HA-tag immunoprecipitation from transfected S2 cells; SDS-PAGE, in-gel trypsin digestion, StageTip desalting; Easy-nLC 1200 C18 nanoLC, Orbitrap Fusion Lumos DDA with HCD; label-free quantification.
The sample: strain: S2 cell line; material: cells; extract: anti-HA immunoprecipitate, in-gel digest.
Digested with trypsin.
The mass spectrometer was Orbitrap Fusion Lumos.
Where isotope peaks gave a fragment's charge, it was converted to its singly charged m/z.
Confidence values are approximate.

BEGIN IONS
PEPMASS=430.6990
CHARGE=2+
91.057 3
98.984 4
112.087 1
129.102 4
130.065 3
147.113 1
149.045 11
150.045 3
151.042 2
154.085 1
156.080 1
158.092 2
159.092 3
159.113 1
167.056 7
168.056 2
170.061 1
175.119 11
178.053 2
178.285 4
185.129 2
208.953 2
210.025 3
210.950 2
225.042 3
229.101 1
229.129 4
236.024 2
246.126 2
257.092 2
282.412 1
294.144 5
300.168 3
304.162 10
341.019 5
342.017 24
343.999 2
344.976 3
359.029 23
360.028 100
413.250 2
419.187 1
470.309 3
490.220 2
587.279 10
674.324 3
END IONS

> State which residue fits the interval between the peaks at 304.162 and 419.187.
Observed difference: 115.025. Matching residue: aspartate (D). Residue mass: 115.027.

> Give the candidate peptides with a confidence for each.
WSPADER (secure)

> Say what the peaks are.
- y1+, 175.12
- y5+, 587.28
- y2+, 304.16
- y5++, 294.14
- imm W, 159.09
- y1-NH3+, 158.09
- a2+, 246.13
- y4+, 490.22
- y3+, 419.19
- imm R-NH3, 112.09